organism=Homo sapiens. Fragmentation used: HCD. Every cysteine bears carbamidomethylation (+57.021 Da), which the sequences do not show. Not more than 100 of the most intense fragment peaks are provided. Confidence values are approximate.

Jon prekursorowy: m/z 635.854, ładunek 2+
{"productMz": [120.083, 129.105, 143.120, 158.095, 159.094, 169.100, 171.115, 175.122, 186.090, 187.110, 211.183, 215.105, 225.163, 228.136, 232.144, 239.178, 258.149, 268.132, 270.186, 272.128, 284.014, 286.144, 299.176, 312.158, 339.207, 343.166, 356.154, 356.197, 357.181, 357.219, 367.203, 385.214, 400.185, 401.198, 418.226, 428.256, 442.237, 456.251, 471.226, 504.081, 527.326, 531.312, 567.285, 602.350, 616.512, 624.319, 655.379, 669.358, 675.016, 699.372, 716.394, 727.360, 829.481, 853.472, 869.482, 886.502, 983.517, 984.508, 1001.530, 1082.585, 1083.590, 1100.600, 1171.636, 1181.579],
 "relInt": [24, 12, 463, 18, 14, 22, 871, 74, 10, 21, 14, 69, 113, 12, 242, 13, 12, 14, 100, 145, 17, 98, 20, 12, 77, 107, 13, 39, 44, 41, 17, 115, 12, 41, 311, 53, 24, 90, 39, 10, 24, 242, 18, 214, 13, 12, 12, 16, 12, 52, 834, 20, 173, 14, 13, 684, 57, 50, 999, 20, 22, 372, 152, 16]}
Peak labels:
- 175.122: y1
- 232.144: y2
- 418.226: y3
- 531.312: y4
- 602.350: y5
- 716.394: y6
- 829.481: y7
- 886.502: y8
- 1001.530: y9
- 1100.600: y10
- 1171.636: y11
- 171.115: b2
- 270.186: b3
- 385.214: b4
- 442.237: b5
- 158.095: y1-NH3
- 401.198: y3-NH3
- 699.372: y6-NH3
- 869.482: y8-NH3
- 983.517: y9-H2O
- 984.508: y9-NH3
- 1082.585: y10-H2O
- 367.203: b4-H2O
- 143.120: a2
- 357.219: a4
- 186.090: int(NA)
- 187.110: int(VD-CO)
- 215.105: int(VD)
- 228.136: int(IN)
- 272.128: int(VDG)
- 286.144: int(AVD)
- 299.176: int(INA)
- 343.166: int(AVDG)
- 356.197: int(GINA)
- 159.094: immonium W
- 1083.590: y10-H2O M+1
Candidate: VAVDGINALWGR
Confidence: very strong
Mods: none
Chemical formula: C57H91N17O16
Theoretical neutral mass: 1269.6830 Da
Backbone bonds with an ion: 11 of 11
Species: Homo sapiens
Measured neutral mass: 1269.693 Da
Order taken from the database: none